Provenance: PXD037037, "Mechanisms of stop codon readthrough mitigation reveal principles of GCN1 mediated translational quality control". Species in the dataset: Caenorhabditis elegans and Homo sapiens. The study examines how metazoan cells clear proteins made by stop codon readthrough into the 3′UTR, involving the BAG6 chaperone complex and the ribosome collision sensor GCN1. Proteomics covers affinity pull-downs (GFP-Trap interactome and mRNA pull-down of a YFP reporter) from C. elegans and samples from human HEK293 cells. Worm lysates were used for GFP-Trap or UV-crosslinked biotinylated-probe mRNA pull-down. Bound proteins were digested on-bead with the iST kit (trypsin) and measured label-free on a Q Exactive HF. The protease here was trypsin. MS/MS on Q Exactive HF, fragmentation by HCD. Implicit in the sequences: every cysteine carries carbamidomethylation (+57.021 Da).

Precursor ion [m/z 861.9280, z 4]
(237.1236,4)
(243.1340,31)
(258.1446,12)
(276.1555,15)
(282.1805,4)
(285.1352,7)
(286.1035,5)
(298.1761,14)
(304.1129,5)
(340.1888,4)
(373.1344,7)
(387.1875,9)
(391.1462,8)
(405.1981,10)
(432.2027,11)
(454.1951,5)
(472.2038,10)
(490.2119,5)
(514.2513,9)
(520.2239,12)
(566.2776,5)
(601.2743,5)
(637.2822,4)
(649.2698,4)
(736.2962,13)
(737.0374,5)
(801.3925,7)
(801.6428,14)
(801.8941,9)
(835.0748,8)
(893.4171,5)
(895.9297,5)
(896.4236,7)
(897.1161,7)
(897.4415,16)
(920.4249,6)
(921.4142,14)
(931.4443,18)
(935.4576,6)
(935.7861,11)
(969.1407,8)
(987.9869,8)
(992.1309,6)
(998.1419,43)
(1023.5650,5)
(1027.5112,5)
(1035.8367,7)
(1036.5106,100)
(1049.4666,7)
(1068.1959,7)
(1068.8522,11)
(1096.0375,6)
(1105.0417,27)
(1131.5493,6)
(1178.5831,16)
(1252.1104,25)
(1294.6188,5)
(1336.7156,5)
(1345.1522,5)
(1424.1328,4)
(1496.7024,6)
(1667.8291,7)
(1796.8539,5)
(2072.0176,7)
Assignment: LEPISTDSVFFHPIAATIGRQDEALSEDEEK, 99%
Mods: none; Calculated monoisotopic mass: 3443.6733 Da; Bonds covered: 20 of 30; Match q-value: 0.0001; Protein: DOMON domain-containing protein (CELE_R09F10.8, Q23031); Location: 159-189; Order not shown by the fragments: L1-E2, S8-V9, A16-D22, A24-L25, E30-K31
Peak labels: {"b2": 243.1340, "y2-H2O": 258.1446, "y2": 276.1555, "internal PIA": 282.1805, "internal FH": 285.1352, "internal STD-H2O": 286.1035, "internal PIS": 298.1761, "internal STD": 304.1129, "b3": 340.1888, "internal QDE": 373.1344, "y3-H2O": 387.1875, "internal STDS": 391.1462, "y3": 405.1981, "internal FFH": 432.2027, "internal PISTD": 514.2513, "y4": 520.2239, "y5": 649.2698, "y6": 736.2962, "y20^3": 737.0374, "y29^4": 801.3925, "y29^4 isotope": 801.6428, "y29^4 2nd isotope": 801.8941, "y22^3": 835.0748, "y16^2": 895.9297, "y16^2 isotope": 896.4236, "y24^3": 897.1161, "y8": 920.4249, "y17^2": 931.4443, "y25^3": 935.4576, "y25^3 isotope": 935.7861, "y26^3": 969.1407, "y18^2": 987.9869, "y27^3": 998.1419, "y19-H2O^2": 1027.5112, "y28^3": 1035.8367, "y19^2": 1036.5106, "y9": 1049.4666, "y29^3": 1068.1959, "y20-H2O^2": 1096.0375, "y20^2": 1105.0417, "y21^2": 1178.5831, "y22^2": 1252.1104, "y24^2": 1345.1522, "y27^2": 1496.7024, "y19": 2072.0176}